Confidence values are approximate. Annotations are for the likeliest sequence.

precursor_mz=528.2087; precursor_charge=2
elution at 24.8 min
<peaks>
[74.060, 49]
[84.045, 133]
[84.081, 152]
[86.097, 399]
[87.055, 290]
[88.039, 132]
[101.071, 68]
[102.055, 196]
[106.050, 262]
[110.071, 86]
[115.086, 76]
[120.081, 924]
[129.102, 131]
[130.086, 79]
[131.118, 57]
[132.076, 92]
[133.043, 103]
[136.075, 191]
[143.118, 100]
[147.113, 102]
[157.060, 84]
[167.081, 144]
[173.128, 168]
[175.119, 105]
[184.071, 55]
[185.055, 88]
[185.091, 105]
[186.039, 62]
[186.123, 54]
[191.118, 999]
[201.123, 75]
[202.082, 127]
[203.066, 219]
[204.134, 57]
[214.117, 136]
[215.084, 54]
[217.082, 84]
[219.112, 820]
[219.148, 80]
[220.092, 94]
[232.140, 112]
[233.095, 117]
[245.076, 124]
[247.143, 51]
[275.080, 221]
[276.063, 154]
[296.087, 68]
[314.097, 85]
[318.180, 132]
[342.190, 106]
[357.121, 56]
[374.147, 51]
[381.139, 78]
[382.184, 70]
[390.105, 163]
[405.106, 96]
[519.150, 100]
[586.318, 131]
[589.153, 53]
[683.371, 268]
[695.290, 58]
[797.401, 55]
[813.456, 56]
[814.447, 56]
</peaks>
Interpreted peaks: {"106.050": "y(1)+", "220.092": "y(2)+", "219.112": "b(2)+", "318.180": "b(3)+", "88.039": "y(1)-H2O+", "202.082": "y(2)-H2O+", "203.066": "y(2)-NH3+", "191.118": "a(2)+", "374.147": "internal VNC[+57.0215]", "390.105": "internal NC[+57.0215]D", "405.106": "internal C[+57.0215]DE", "519.150": "internal NC[+57.0215]DE", "84.045": "imm(E-H2O)", "87.055": "imm(N)", "102.055": "imm(E)", "120.081": "imm(F)", "133.043": "imm(C(cam))"}
Peptide call: AFVNC[+57.0215]DENS (confidence 95%)
Modifications: carbamidomethylation on C5; Elemental formula: C42H62N12O18S; Calculated mass: 1054.4026 Da; Precursor mass error: +0.3 ppm; Cleavages seen: 4 of 8; Species: Homo sapiens; Cleavage: one end was not made by the enzyme

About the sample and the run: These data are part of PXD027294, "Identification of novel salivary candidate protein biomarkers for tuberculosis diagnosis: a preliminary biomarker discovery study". Sample organism: Homo sapiens. Conditions of this sample: material: saliva. The peptides result from digestion with trypsin. Acquisition: HCD on Q Exactive.